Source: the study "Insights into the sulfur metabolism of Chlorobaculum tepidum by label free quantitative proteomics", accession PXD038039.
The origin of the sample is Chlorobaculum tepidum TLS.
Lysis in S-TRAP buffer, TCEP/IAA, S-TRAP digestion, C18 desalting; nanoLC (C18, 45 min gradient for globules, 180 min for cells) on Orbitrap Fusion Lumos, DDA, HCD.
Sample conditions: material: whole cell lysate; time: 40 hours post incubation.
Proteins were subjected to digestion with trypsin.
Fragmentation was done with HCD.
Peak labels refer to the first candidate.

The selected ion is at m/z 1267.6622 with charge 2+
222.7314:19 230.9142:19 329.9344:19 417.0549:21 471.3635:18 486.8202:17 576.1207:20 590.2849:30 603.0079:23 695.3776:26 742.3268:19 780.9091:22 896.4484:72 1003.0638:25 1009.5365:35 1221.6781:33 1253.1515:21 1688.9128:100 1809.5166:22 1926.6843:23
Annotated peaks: 695.3776 = y7; 896.4484 = y9; 1009.5365 = y10; 1221.6781 = y12; 1688.9128 = y17; 590.2849 = b5
Putative peptide: FIEAEQQPGDVVVLLSNGSFSGLK (confidence 90%)
PTMs: none | Calculated mass: 2533.3064 Da | Backbone bonds with an ion: 6 of 23 | Protein: UDP-N-acetylmuramate:L-alanyl-gamma-D-glutamyl-meso-diaminopimelate ligase (mpl, Q8KCE3) | Protein's organism: Chlorobaculum tepidum | Order taken from the database: F1-E5, P8-V12, V13-L14, S16-N17, G18-K24